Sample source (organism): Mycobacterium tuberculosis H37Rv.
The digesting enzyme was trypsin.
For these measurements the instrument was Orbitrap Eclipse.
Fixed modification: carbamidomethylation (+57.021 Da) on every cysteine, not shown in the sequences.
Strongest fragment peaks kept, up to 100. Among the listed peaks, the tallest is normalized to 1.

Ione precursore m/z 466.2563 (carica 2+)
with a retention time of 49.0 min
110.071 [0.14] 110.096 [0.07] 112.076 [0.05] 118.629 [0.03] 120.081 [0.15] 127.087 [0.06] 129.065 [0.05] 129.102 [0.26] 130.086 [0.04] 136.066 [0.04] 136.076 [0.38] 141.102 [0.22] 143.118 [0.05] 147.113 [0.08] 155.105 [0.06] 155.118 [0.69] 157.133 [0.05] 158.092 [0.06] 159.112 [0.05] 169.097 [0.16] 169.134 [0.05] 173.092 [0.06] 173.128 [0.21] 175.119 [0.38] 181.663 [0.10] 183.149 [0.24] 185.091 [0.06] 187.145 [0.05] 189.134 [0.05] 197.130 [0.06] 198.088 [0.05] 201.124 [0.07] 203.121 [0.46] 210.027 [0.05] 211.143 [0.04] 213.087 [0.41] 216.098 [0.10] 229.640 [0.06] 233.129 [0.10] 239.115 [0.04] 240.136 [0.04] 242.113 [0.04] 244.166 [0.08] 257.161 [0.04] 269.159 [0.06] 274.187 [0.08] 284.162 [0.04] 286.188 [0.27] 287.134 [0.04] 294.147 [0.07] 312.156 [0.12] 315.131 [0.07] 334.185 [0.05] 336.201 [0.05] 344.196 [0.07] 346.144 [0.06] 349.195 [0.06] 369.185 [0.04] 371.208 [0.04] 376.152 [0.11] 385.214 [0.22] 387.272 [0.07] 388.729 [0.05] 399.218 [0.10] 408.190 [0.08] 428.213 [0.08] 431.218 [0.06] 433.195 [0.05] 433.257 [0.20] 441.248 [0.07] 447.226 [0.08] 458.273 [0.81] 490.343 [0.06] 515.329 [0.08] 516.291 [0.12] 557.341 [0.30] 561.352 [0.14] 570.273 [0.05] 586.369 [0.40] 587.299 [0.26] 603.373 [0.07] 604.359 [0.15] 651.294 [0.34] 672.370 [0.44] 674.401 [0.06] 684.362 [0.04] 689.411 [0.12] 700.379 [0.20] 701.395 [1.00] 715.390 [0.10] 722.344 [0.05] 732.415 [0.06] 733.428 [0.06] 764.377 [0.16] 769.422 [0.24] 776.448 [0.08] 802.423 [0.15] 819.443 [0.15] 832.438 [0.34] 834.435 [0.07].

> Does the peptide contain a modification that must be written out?
No, there is none to report.

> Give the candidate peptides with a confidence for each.
* VMDAQIVR (prob. 0.99)

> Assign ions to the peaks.
y1-NH3: 158.092
y1: 175.119
a2: 203.121
y2-NH3: 257.161
y2: 274.187
internal DAQ: 315.131
b3: 346.144
y3: 387.272
internal DAQI: 428.213
y4: 515.329
y5: 586.369
y6-NH3: 684.362
y6: 701.395
y7: 832.438

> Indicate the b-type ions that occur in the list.
b3.

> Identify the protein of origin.
Probable exodeoxyribonuclease III protein XthA (Exonuclease III) (EXO III) (AP endonuclease VI) (xthA, P96273), residues 263 to 270.

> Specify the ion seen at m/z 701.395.
The ion observed at m/z 701.395 is y6. It represents the last 6 residues (DAQIVR), charge 1+.

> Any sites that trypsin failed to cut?
Zero missed sites.